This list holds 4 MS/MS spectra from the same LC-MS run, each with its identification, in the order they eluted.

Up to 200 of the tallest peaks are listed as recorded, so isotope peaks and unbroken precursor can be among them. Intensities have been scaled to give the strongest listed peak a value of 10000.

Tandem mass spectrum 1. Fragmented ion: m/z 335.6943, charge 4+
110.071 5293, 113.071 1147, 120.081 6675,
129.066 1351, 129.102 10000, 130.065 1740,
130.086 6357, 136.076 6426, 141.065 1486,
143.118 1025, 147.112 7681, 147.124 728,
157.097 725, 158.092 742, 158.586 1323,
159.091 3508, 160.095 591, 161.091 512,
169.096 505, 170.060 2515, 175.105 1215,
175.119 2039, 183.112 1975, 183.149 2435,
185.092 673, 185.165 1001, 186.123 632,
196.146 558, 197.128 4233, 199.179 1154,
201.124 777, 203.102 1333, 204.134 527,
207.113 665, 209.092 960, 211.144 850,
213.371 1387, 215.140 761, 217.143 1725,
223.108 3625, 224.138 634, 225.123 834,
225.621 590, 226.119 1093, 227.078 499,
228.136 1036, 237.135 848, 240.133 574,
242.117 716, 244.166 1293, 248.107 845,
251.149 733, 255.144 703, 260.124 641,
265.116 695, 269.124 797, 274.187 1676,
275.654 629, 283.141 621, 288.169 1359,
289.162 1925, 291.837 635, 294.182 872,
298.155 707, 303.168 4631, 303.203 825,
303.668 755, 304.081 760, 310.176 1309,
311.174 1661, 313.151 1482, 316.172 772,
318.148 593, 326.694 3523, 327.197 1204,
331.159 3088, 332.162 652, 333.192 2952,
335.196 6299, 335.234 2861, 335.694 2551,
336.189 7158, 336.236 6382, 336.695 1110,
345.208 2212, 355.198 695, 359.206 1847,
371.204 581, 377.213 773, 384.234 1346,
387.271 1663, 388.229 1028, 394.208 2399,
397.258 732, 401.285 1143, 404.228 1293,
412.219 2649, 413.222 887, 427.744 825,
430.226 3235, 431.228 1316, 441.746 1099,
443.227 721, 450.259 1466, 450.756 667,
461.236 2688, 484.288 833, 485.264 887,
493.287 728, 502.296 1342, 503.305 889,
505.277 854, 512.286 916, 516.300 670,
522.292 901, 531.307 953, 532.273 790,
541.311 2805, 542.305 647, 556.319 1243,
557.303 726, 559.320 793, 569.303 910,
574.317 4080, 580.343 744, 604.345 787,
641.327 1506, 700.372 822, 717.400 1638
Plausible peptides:
1. EINKIHVTAWK picked at isotope +1 (confident, 99%)
Mods: none; Explained intensity: 23%; Backbone bonds with an ion: 7 of 10
Identified fragments: 110.07 imm. H, 129.10 y1-H2O, 130.09 y1-NH3, 147.11 y1, 158.59 y2-NH3 2+, 159.09 imm. W, 160.10 imm. W M+1, 215.14 a2, 225.12 b2-H2O, 333.19 y2, 359.21 b6-H2O 2+, 371.20 y6 2+, 404.23 y3, 427.74 y7 2+, 485.26 b4, 493.29 NKIH internal, 505.28 y4, 580.34 b5-H2O, 604.35 y5, 717.40 b6-H2O

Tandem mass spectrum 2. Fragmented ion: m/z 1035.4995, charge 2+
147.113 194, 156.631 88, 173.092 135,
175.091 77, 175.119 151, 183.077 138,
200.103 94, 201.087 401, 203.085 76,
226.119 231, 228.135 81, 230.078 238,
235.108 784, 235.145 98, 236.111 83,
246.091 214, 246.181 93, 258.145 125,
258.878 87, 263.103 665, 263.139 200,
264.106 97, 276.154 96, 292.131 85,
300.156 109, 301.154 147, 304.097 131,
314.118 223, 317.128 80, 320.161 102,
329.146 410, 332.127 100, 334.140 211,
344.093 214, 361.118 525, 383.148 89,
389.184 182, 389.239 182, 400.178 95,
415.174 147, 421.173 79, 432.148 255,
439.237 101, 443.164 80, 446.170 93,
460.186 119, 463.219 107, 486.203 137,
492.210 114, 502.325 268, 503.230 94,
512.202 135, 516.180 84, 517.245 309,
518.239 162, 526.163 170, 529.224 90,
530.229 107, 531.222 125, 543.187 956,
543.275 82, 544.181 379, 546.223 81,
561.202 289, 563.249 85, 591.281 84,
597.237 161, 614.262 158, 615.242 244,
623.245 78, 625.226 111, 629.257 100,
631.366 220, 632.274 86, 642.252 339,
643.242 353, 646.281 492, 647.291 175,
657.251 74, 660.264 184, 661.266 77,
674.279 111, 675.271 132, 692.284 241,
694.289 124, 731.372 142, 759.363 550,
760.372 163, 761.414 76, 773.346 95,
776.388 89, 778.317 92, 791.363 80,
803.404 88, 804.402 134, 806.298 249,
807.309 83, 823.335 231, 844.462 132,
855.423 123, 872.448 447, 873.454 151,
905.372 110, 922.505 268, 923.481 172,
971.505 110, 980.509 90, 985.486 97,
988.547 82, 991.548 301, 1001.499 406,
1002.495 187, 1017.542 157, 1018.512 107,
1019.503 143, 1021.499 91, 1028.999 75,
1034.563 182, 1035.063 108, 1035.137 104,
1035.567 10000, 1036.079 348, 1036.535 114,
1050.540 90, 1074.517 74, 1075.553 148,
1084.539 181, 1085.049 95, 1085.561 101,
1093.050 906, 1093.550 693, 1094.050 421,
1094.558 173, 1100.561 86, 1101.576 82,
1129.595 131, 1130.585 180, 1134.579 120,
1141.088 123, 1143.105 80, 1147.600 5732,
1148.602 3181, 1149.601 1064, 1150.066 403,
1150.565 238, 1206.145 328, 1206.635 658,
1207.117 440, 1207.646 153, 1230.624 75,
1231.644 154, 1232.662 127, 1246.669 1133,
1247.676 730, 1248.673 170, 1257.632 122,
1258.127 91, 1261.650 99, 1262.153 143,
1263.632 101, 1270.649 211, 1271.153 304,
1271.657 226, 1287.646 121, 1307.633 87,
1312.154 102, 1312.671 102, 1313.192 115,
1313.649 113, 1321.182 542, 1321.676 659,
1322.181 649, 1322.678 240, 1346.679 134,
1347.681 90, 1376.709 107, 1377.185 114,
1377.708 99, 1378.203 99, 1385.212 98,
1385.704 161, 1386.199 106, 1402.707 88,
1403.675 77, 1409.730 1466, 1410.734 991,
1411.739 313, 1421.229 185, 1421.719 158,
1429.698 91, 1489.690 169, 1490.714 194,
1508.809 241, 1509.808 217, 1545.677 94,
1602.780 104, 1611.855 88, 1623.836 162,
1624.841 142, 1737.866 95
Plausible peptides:
1. EAMNDVYVPQYQELLEK picked at isotope +1 (confident, 99%)
Mods: none; Explained intensity: 41%; Backbone bonds with an ion: 13 of 16
Identified fragments: 147.11 y1, 173.09 a2, 175.09 AM-CO internal, 183.08 b2-H2O, 201.09 b2, 203.09 AM internal, 226.12 PQ internal, 230.08 ND internal, 235.15 VY-CO internal, 246.09 MN internal, 258.15 y2-H2O, 263.14 VY internal, 276.15 y2, 292.13 QY internal, 314.12 b3-H2O, 317.13 AMN internal, 329.15 NDV internal, 332.13 b3, 361.12 MND internal, 389.18 PQY internal, 389.24 y3, 421.17 YQE internal, 446.17 b4, 460.19 MNDV internal, 492.21 NDVY internal, 502.33 y4, 517.25 PQYQ internal, 543.19 b5-H2O, 561.20 b5, 631.37 y5, 632.27 a6, 642.25 b6-H2O, 643.24 b6-NH3, 646.28 PQYQE internal, 660.26 b6, 661.27 b6 M+1, 803.40 y13-H2O 2+, 806.30 b7-NH3, 823.34 b7, 905.37 b8-NH3, 1050.54 y8, 1129.60 y9-H2O, 1130.59 y9-NH3, 1147.60 y9, 1148.60 y9 M+1, 1149.60 y9 M+2, 1246.67 y10, 1247.68 y10 M+1, 1248.67 y10 M+2, 1409.73 y11, 1410.73 y11 M+1, 1411.74 y11 M+2, 1508.81 y12, 1509.81 y12 M+1, 1623.84 y13, 1624.84 y13 M+1, 1737.87 y14

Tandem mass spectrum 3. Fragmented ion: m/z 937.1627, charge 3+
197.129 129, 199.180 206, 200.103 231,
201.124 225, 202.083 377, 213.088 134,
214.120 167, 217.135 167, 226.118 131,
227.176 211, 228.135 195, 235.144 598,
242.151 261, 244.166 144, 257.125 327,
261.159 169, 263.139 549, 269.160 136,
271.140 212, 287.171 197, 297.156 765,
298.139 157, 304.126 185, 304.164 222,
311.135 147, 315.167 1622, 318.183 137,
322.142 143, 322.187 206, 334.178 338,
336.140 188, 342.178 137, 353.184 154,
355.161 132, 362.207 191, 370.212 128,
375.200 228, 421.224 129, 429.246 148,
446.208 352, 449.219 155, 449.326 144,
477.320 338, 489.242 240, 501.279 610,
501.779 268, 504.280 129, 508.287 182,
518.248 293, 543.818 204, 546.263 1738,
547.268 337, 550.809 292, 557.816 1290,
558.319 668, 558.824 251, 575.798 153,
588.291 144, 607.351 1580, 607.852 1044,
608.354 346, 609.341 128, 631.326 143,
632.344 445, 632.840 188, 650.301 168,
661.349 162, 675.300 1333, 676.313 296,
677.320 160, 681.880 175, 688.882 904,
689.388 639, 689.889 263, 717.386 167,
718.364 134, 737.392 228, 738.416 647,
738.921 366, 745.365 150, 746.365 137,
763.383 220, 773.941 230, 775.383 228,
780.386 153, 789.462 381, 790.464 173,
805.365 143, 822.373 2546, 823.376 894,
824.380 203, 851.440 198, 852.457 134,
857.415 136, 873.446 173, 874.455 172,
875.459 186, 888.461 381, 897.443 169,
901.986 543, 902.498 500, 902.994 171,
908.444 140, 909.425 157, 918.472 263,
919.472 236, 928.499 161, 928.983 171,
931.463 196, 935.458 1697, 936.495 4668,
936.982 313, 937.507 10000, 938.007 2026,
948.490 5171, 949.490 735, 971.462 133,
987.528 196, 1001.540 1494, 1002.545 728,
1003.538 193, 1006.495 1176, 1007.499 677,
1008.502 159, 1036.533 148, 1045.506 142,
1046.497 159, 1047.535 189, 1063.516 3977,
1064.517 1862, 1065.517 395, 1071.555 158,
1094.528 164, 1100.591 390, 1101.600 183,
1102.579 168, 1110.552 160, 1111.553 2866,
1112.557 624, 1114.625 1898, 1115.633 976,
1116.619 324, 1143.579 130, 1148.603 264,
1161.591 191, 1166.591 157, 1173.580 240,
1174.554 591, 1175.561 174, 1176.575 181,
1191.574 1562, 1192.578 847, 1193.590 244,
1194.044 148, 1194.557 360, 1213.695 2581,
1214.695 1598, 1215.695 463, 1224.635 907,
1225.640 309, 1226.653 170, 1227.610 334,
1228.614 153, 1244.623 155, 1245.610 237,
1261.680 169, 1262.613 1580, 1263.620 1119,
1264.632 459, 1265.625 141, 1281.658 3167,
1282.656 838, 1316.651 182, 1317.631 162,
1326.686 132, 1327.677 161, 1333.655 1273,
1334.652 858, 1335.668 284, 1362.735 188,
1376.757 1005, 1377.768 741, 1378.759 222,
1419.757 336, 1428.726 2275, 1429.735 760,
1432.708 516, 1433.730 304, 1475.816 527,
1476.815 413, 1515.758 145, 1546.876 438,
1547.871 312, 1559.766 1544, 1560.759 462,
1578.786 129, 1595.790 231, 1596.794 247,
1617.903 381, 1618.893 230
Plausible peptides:
1. IIIHPTNPDIVYVAAQGALFEGNAER picked at isotope +1 (confident, 99%)
Mods: none; Explained intensity: 49%; Backbone bonds with an ion: 19 of 25
Identified fragments: 199.18 a2, 200.10 AQ internal, 213.09 PD internal, 227.18 b2, 235.14 VY-CO internal, 242.15 VAA internal, 257.13 AQG internal, 261.16 LF internal, 263.14 VY internal, 271.14 AAQ internal, 304.16 y2, 334.18 YVA internal, 362.21 VYV internal, 370.21 VAAQ internal, 375.20 y3, 449.33 a4, 477.32 b4, 489.24 y4, 501.28 b9 2+, 501.78 b9 2+ M+1, 546.26 y5, 547.27 y5 M+1, 557.82 b10 2+, 558.32 b10 2+ M+1, 558.82 b10 2+ M+2, 607.35 b11 2+, 607.85 b11 2+ M+1, 608.35 b11 2+ M+2, 675.30 y6, 688.88 b12 2+, 689.39 b12 2+ M+1, 689.89 b12 2+ M+2, 738.42 b13 2+, 738.92 b13 2+ M+1, 773.94 b14 2+, 789.46 b7, 790.46 b7 M+1, 822.37 y7, 823.38 y7 M+1, 824.38 y7 M+2, 901.99 b17 2+, 928.50 b18-H2O 2+, 935.46 y8, 1001.54 b9, 1002.55 b9 M+1, 1006.50 y9, 1007.50 y9 M+1, 1008.50 y9 M+2, 1045.51 y10-H2O, 1046.50 y10-NH3, 1063.52 y10, 1064.52 y10 M+1, 1065.52 y10 M+2, 1114.63 b10, 1115.63 b10 M+1, 1166.59 y22 2+, 1174.55 y11-NH3, 1175.56 y11-NH3 M+1, 1191.57 y11, 1192.58 y11 M+1, 1193.59 y11 M+2, 1213.70 b11, 1214.70 b11 M+1, 1215.70 b11 M+2, 1262.61 y12, 1263.62 y12 M+1, 1264.63 y12 M+2, 1265.63 y12 M+3, 1333.66 y13, 1334.65 y13 M+1, 1376.76 b12, 1377.77 b12 M+1, 1378.76 b12 M+2, 1432.71 y14, 1475.82 b13, 1476.82 b13 M+1, 1546.88 b14, 1547.87 b14 M+1, 1595.79 y15, 1596.79 y15 M+1, 1617.90 b15, 1618.89 b15 M+1

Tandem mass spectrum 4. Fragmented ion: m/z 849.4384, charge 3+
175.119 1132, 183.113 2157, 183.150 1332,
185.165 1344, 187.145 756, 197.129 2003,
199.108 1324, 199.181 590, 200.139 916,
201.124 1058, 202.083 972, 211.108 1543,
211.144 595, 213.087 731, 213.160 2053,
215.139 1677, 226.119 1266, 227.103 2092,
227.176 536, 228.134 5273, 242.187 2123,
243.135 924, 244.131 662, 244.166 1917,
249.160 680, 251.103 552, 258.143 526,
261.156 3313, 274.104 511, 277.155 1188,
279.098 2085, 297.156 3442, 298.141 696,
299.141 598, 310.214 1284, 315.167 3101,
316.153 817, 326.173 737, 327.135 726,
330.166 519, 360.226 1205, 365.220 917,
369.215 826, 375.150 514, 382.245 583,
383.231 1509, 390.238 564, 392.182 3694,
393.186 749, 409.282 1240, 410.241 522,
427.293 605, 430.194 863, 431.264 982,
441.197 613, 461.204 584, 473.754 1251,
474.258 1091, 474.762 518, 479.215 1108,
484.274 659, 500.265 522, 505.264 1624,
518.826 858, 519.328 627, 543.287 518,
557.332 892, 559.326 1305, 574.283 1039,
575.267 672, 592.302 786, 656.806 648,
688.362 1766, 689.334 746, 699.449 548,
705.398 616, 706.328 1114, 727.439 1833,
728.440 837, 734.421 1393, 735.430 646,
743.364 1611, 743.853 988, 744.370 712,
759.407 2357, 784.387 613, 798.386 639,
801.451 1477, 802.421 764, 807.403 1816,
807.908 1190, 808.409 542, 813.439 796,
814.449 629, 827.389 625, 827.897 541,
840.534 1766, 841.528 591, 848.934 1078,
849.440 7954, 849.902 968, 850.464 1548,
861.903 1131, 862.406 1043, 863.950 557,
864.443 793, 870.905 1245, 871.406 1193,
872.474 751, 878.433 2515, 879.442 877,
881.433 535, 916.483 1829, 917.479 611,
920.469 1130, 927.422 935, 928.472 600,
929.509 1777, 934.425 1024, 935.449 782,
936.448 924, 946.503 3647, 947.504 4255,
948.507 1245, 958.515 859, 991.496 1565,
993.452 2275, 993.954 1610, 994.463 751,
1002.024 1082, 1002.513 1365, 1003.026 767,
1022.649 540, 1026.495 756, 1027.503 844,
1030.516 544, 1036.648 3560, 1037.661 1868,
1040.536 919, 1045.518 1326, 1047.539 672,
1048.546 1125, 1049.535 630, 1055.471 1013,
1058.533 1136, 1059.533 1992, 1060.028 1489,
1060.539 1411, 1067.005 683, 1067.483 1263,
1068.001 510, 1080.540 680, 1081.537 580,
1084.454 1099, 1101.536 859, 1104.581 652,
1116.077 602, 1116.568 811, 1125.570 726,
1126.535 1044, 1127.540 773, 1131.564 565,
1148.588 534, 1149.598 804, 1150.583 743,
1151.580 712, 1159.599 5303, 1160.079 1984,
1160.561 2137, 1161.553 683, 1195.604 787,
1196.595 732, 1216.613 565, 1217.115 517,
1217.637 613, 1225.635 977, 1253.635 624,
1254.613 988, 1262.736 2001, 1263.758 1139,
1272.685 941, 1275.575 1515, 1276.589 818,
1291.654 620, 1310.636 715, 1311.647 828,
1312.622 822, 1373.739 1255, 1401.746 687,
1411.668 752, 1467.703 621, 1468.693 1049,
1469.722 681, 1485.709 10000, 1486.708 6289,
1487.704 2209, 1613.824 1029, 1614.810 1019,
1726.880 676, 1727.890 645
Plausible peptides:
1. LNSIDYILKPIDDEDLEQAVNK picked at isotope +1 (confident, 99%)
Mods: none; Explained intensity: 37%; Backbone bonds with an ion: 19 of 21
Identified fragments: 200.14 a2, 211.11 b2-NH3, 228.13 b2, 244.13 y2-NH3, 261.16 y2, 297.16 b3-H2O, 298.14 b3-NH3, 315.17 b3, 316.15 SID internal, 326.17 PID internal, 360.23 y3, 390.24 YIL internal, 392.18 IDY internal, 393.19 IDY internal M+1, 410.24 b4-H2O, 430.19 NSID internal, 431.26 y4, 441.20 PIDD internal, 479.22 SIDY internal, 505.26 IDYI internal, 543.29 b5, 559.33 y5, 688.36 y6, 706.33 b6, 743.36 y13 2+, 801.45 y7, 807.40 y14 2+, 807.91 y14 2+ M+1, 808.41 y14 2+ M+2, 863.95 y15 2+, 864.44 b15-NH3 2+, 916.48 y8, 917.48 y8 M+1, 920.47 b16-H2O 2+, 1002.02 y17 2+, 1027.50 y9-H2O, 1045.52 y9, 1049.54 b18-NH3 2+, 1059.53 y18 2+, 1060.03 y18 2+ M+1, 1060.54 y18 2+ M+2, 1116.08 y19 2+, 1150.58 y20-H2O 2+, 1159.60 y20 2+, 1160.56 y10, 1216.61 y21 2+, 1217.12 y21 2+ M+1, 1275.58 y11, 1276.59 y11 M+1, 1467.70 y13-H2O, 1468.69 y13-NH3, 1485.71 y13, 1486.71 y13 M+1, 1487.70 y13 M+2, 1613.82 y14, 1726.88 y15, 1727.89 y15 M+1

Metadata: Taxon: Maribacter sp. MAR_2009_72. Sample details: strain: MAR_2009_72 (DSM 29384); material: cells; medium: HaHa_100V with 0.3 g/L casamino acids; treatment: galactose; dose: 2 g/L; time: harvest at OD600 0.25. The peptides come from proteins digested with trypsin. Spectra were acquired by HCD fragmentation; the instrument was Q Exactive HF.